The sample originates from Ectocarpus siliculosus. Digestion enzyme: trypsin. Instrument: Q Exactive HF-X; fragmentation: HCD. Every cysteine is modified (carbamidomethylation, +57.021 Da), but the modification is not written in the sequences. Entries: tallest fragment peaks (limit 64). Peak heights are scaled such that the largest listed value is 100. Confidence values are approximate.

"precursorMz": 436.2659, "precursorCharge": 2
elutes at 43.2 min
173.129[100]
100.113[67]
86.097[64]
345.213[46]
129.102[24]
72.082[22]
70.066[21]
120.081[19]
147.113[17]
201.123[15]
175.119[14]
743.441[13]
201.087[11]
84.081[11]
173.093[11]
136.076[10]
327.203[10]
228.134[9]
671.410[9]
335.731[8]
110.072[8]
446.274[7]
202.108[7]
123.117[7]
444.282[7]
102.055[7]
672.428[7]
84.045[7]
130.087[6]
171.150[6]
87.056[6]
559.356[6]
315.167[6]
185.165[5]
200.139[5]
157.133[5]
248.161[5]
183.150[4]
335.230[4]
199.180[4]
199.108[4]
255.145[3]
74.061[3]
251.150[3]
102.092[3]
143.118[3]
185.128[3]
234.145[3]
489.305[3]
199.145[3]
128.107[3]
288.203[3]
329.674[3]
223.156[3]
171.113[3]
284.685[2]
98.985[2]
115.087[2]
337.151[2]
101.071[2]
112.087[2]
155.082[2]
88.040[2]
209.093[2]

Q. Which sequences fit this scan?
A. SINLVPTK
Confidence in the match: confident, 98%

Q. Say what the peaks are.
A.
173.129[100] [a2]
100.113[67] [none]
86.097[64] [imm. L/I]
345.213[46] [y3]
129.102[24] [y1-H2O]
72.082[22] [imm. V]
70.066[21] [imm. P]
120.081[19] [none]
147.113[17] [y1]
201.123[15] [b2]
175.119[14] [none]
743.441[13] [none]
201.087[11] [none]
84.081[11] [imm. K-NH3]
173.093[11] [none]
136.076[10] [none]
327.203[10] [y3-H2O]
228.134[9] [internal-IN]
671.410[9] [y6]
335.731[8] [none]
110.072[8] [none]
446.274[7] [none]
202.108[7] [none]
123.117[7] [none]
444.282[7] [y4]
102.055[7] [none]
672.428[7] [none]
84.045[7] [none]
130.087[6] [y1-NH3]
171.150[6] [none]
87.056[6] [imm. N]
559.356[6] [none]
315.167[6] [b3]
185.165[5] [none]
200.139[5] [internal-IN-CO]
157.133[5] [none]
248.161[5] [y2]
183.150[4] [none]
335.230[4] [none]
199.180[4] [none]
199.108[4] [internal-PT]
255.145[3] [none]
74.061[3] [imm. T]
251.150[3] [none]
102.092[3] [none]
143.118[3] [none]
185.128[3] [none]
234.145[3] [none]
489.305[3] [none]
199.145[3] [none]
128.107[3] [none]
288.203[3] [none]
329.674[3] [none]
223.156[3] [none]
171.113[3] [internal-PT-CO]
284.685[2] [none]
98.985[2] [none]
115.087[2] [none]
337.151[2] [none]
101.071[2] [none]
112.087[2] [none]
155.082[2] [none]
88.040[2] [none]
209.093[2] [none]

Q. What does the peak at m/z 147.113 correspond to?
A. m/z 147.113 is labelled y1, which refers to the last residue (K), charge 1+.

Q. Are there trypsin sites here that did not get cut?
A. The peptide contains none.

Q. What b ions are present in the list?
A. b2 and b3.